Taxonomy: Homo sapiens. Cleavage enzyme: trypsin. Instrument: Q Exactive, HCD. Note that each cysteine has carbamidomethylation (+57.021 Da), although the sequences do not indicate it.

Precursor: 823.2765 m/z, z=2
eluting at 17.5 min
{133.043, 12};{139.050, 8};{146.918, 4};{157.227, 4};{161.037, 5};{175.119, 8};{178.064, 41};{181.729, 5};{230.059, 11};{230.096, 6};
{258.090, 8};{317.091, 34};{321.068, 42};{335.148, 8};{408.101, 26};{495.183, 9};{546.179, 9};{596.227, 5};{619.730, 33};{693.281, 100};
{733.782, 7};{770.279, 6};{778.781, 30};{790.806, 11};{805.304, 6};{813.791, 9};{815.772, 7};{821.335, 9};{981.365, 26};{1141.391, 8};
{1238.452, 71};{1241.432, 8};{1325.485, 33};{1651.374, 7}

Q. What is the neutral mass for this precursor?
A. 1644.538 Da, obtained as 2 × (m/z − 1.00728).

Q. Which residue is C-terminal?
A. Arginine, symbol R.

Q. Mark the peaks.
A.
175.119,y1 +R
335.148,y2 +C
495.183,y3 +C
596.227,y4 +T
693.281,y5 +P
821.335,y6 +Q
981.365,y7 +C
1141.391,y8 +C
1238.452,y9 +P
619.730,y9++
1325.485,y10 +S
321.068,b2 +CC
408.101,b3 +S
133.043,a1
230.096,internal-PC-CO
258.090,internal-PC
546.179,internal-PCCQ

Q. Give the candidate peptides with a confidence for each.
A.
1) CCSPCCQPTCCR	99%

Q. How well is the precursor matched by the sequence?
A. theoretical_mz=823.2770; error=-0.6 ppm.